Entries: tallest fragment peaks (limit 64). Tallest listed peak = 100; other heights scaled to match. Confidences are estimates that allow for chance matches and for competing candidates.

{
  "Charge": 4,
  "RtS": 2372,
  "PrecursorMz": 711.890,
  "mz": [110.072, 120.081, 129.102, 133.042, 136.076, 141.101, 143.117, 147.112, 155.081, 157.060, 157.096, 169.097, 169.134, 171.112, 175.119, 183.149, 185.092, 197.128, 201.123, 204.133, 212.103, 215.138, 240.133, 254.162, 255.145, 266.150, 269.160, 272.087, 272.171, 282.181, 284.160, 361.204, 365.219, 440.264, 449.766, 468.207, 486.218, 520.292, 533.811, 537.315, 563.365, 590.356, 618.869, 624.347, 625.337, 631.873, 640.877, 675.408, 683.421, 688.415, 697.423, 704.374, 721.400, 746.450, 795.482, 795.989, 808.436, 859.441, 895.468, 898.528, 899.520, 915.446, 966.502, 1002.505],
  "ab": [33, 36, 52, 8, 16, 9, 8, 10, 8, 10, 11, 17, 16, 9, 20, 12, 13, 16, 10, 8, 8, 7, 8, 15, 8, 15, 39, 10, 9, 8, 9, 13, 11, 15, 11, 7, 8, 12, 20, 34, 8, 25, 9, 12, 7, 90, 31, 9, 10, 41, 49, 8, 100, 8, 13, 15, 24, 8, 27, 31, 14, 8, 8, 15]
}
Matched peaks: H immonium at 110.072 | internal PA-CO at 141.101 | internal SP-CO at 157.096 | internal PA at 169.097 | internal PV-CO at 169.134 | y1 at 175.119 | internal SP at 185.092 | internal PV at 197.128 | internal LT at 215.138 | b2 at 254.162 | y2-NH3 at 255.145 | internal PPA at 266.150 | y5^2 at 269.160 | y2 at 272.171 | internal PAL at 282.181 | internal PVS at 284.160 | y7^2 at 361.204 | y4 at 440.264 | b8^2 at 449.766 | internal PVSSD at 486.218 | y5-NH3 at 520.292 | b10^2 at 533.811 | y5 at 537.315 | b5 at 563.365 | b11^2 at 590.356 | y6 at 624.347 | b12-H2O^2 at 631.873 | b12^2 at 640.877 | b13-H2O^2 at 688.415 | b13^2 at 697.423 | y7-NH3 at 704.374 | y7 at 721.400 | b15^2 at 795.482 | b15^2+i at 795.989 | y8 at 808.436 | y9 at 895.468 | b8 at 898.528 | y10 at 966.502
Rank 1: PRPVLPTHPALTLPVSSDASSPSPPAPR
Certainty: very strong
Mods: none | Elemental formula: C127H206N36O38 | Bonds covered: 17 of 27 | Neutral mass: 2843.531 Da

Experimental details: The sample: run type: standard. Which fragmentation method? HCD. Sample: chemically synthesised peptides.